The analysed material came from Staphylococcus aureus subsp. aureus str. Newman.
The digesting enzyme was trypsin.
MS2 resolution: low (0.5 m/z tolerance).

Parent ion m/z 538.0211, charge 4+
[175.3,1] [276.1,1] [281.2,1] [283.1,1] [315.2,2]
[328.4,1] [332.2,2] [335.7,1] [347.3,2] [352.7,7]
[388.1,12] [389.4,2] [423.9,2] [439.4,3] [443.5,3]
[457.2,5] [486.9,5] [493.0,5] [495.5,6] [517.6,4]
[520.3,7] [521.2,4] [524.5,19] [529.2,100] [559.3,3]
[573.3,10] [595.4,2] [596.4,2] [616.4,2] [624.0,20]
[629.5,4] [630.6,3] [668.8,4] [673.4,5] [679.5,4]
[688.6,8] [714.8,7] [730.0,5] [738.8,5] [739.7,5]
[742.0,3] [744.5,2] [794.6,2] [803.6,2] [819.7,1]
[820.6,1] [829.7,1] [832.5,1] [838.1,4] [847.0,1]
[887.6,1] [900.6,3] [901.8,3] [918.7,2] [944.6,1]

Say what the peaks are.
* 352.7 = y6(2+)
* 388.1 = b7(2+)
* 457.2 = b4
* 573.3 = y10(2+) or y5-NH3
* 624.0 = y11(2+)
* 673.4 = b6
* 688.6 = y12(2+)

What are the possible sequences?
{"KNDVSETETVNIDNKDTVK": "99%"}

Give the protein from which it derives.
Uncharacterized protein (NWMN_1631, A0A0H3KH29), residues 367 to 385.